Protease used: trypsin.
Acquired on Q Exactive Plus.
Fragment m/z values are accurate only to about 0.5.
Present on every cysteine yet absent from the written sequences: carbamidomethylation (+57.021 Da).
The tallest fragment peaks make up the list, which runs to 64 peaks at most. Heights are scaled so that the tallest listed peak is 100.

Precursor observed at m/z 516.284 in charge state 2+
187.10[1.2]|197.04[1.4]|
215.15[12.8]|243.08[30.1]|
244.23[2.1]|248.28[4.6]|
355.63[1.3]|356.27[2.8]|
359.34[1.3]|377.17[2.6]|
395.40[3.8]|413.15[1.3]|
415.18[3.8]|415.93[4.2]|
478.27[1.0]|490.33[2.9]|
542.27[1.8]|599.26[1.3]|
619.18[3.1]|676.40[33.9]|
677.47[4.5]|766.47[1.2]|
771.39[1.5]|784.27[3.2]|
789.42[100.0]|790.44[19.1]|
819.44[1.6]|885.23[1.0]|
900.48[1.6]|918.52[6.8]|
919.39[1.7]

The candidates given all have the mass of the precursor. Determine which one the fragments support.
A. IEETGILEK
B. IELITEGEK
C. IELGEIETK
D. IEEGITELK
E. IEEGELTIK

C; IELGEIETK.

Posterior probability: 99%
Identified fragments: 248.28 (y2) | 377.17 (y3) | 490.33 (y4) | 619.18 (y5) | 676.40 (y6) | 789.42 (y7) | 918.52 (y8) | 243.08 (b2) | 356.27 (b3) | 542.27 (b5) | 784.27 (b7) | 215.15 (a2) | 677.47 (y6 isotope) | 790.44 (y7 isotope) | 919.39 (y8 isotope)